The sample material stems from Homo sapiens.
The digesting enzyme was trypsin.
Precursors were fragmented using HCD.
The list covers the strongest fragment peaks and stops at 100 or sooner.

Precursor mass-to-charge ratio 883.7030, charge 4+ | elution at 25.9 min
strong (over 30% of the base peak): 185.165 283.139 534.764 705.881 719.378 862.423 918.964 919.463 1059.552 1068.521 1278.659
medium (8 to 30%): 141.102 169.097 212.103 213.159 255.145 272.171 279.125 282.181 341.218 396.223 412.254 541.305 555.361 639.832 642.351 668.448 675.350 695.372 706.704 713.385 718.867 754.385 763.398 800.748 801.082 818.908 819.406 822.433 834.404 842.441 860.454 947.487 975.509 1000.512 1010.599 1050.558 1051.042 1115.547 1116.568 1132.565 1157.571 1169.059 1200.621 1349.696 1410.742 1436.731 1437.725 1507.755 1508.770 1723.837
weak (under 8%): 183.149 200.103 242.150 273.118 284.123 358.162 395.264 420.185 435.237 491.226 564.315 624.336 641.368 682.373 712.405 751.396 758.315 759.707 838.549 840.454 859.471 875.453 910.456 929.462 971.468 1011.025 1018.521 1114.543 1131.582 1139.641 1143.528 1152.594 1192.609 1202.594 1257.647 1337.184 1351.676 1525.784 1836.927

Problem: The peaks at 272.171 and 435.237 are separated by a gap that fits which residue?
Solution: The interval measures 163.066 and matches tyrosine (Y), residue mass 163.063.

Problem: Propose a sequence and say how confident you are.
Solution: VIQAQ(+0.98)TAFSANPANPAILSEASAPIPHDGNLYPR
Certainty: 0.99

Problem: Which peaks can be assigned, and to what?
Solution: int(PA-CO) = 141.102, int(PA) = 169.097, a2 = 185.165, int(QA) = 200.103, int(NP) = 212.103, b2 = 213.159, int(IQ) = 242.150, y2-NH3 = 255.145, y2 = 272.171, int(SAN) = 273.118, int(PAI) = 282.181, int(ANP) = 283.139, b3 = 341.218, int(PAIL) = 395.264, int(NPAI) = 396.223, b4 = 412.254, int(FSAN) = 420.185, y3 = 435.237, y9++ = 534.764, int(PANPAI) = 564.315, b6-H2O = 624.336, y11++ = 639.832, b6 = 642.351, y12++ = 675.350, b7-H2O = 695.372, y20+++ = 706.704, b7 = 713.385, y13++ = 718.867, y6 = 719.378, y14++ = 754.385, y23+++ = 800.748, y23+++ isotope = 801.082, y15++ = 818.908, y15++ isotope = 819.406, y7 = 834.404, b8-H2O = 842.441, b8 = 860.454, y16++ = 862.423, y17-NH3++ = 910.456, y17++ = 918.964, y17++ isotope = 919.463, b9-H2O = 929.462, b9 = 947.487, y8 = 971.468, y18++ = 975.509, b10-H2O = 1000.512, y19++ = 1011.025, b10 = 1018.521, y20-NH3++ = 1051.042, y20++ = 1059.552, y9 = 1068.521, b11-H2O = 1114.543, b11-NH3 = 1115.547, y21++ = 1116.568, b11 = 1132.565, y23++ = 1200.621, y24++ = 1257.647, y11 = 1278.659, y12 = 1349.696, y13 = 1436.731, y13 isotope = 1437.725, y14 = 1507.755, y14 isotope = 1508.770, y16 = 1723.837, y17 = 1836.927

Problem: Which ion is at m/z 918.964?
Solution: Ion: y17++. m/z: 918.964. Corresponds to the last 17 residues (LSEASAPIPHDGNLYPR), charge 2+.

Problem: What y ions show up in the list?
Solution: y2, y3, y6, y7, y8, y9, y11, y12, y13, y14, y15, y16, y17, y18, y19, y20, y21, y23 and y24.

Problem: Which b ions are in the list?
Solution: b2, b3, b4, b6, b7, b8, b9, b10 and b11.

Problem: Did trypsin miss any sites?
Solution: No missed sites.